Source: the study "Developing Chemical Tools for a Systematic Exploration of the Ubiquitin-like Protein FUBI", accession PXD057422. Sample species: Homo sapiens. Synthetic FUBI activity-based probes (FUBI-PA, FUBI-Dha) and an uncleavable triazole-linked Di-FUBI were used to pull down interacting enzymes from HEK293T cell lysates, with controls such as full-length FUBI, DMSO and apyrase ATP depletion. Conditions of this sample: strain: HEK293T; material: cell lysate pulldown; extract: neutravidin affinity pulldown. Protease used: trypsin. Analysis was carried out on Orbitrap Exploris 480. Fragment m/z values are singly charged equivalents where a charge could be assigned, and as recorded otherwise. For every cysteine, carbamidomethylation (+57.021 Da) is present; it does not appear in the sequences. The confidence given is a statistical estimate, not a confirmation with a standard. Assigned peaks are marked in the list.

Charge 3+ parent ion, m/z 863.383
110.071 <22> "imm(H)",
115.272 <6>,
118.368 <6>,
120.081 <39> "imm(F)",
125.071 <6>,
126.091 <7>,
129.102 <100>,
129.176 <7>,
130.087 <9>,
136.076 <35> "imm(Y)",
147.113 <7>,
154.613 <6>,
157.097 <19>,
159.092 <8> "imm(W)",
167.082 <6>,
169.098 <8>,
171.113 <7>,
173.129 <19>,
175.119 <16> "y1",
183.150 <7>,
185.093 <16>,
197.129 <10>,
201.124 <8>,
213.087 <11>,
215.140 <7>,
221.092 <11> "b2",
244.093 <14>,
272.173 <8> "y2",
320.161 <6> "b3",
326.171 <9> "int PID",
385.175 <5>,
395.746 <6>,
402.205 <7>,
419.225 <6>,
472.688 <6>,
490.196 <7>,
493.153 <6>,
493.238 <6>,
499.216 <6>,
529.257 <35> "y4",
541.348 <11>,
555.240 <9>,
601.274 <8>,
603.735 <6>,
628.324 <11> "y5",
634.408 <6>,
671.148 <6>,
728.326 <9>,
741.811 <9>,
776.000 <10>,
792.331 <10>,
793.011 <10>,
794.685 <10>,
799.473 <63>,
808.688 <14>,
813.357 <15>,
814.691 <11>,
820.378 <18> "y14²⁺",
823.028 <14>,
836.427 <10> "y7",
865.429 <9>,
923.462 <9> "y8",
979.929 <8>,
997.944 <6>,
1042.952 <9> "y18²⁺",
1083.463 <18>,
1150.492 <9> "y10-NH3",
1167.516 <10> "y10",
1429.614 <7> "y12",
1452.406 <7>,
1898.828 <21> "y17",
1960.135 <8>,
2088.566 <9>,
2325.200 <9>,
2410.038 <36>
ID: YGVSPWGDSPIDFEDSAHVPCPR
Posterior probability: 0.90
Calculated mass: 2587.1438 Da
Matched intensity: 30%
Neutral mass: 2587.127 Da
Specificity: one end was not made by the enzyme